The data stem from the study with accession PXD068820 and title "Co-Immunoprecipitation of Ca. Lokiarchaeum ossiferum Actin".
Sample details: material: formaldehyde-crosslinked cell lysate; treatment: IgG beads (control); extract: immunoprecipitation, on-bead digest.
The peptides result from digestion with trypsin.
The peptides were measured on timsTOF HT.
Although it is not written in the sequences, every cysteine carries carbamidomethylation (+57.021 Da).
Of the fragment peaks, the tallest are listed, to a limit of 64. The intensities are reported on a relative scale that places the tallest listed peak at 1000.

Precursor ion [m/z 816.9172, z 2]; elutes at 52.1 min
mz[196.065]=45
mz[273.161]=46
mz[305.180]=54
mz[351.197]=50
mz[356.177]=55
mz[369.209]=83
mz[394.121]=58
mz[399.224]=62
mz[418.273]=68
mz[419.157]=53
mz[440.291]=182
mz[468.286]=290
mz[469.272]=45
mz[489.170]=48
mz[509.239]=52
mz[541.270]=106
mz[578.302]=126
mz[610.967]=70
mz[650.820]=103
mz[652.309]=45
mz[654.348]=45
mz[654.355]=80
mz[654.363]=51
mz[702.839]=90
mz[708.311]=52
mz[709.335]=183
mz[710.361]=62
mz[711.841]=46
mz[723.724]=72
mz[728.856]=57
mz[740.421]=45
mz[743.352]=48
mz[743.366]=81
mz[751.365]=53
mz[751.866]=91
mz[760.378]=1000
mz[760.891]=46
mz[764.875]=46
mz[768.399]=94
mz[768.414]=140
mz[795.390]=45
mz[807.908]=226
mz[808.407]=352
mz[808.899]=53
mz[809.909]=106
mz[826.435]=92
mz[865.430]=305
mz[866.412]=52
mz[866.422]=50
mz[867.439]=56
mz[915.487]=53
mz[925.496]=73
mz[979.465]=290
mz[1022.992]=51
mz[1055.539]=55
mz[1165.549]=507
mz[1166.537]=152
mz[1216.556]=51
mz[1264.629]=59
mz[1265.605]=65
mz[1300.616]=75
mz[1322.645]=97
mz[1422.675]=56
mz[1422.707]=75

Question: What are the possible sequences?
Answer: IPTGVWNGVMCIGTK (prob. 99%)

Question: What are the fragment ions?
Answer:
y3	305.180
b4-H2O	351.197
b4	369.209
y4	418.273
a5	440.291
b5	468.286
y5	578.302
y12-H2O 2+	652.309
b6	654.363
y13-H2O 2+	702.839
y6	709.335
y13 2+	711.841
b7-NH3	751.365
y14-NH3 2+	751.866
y14 2+	760.378
b7	768.399
prec-H2O 2+	807.908
y7	808.407
y8	865.430
y9	979.465
b10	1055.539
y10	1165.549
y11	1264.629
y13	1422.675

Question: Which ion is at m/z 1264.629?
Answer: What appears at m/z 1264.629 is y11, namely the last 11 residues (VWNGVMCIGTK), charge 1+.

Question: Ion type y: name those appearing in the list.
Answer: y3, y4, y5, y6, y7, y8, y9, y10, y11, y13 and y14.

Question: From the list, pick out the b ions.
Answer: b4, b5, b6, b7 and b10.